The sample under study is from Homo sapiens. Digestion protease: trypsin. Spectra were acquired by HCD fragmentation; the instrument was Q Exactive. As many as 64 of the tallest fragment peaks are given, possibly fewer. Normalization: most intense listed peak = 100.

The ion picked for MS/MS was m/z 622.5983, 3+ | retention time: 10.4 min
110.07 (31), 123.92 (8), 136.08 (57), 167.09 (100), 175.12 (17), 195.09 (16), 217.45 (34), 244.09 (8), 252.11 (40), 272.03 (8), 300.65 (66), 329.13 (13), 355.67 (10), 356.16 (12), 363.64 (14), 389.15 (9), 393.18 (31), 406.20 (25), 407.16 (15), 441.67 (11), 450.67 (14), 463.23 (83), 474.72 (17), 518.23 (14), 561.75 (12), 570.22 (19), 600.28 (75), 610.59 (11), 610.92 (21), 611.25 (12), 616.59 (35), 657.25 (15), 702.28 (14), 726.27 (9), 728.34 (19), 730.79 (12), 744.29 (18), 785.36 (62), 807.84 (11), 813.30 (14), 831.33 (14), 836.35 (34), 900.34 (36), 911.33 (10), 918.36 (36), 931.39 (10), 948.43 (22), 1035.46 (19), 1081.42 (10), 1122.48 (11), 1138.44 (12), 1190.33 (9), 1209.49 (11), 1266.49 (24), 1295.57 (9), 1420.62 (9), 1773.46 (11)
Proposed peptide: H[+57.0215]GSSSGSSSSYGQHGSGSR [fair]; else [+57.0215]-HGSSSGSSSSYGQHGSGSR [speculative]
The doubt is over which residue is modified.
Protein: Hornerin (HRNR, Q86YZ3)
Fragment annotation (best match): 167.09 (a1) | 463.23 (y5) | 600.28 (y6) | 300.65 (y6²⁺) | 785.36 (y8) | 136.08 (immonium Y) | 252.11 (b2) | 918.36 (b10) | 900.34 (b10-H2O) | 616.59 (precursor-H2O³⁺) | 836.35 (y18²⁺) | 393.18 (y8²⁺) | 110.07 (immonium H) | 406.20 (y4) | 1266.49 (b13) | 948.43 (y9) | 570.22 (b6) | 728.34 (y7) | 1035.46 (y10) | 744.29 (b8) | 175.12 (y1) | 474.72 (y9²⁺) | 195.09 (int HG) | 407.16 (b9-H2O²⁺) | 657.25 (b7) | 518.23 (y10²⁺) | 363.64 (b8-H2O²⁺) | 702.28 (b14²⁺) | 831.33 (b9) | 450.67 (b10-H2O²⁺) | 813.30 (b9-H2O) | 329.13 (b7²⁺) | 1138.44 (b12) | 730.79 (b15²⁺) | 356.16 (y7-NH3²⁺) | 561.75 (y11²⁺) | 1122.48 (y11) | 807.84 (y17²⁺) | 931.39 (y9-NH3) | 1081.42 (b11) | 355.67 (y7-H2O²⁺) | 726.27 (b8-H2O)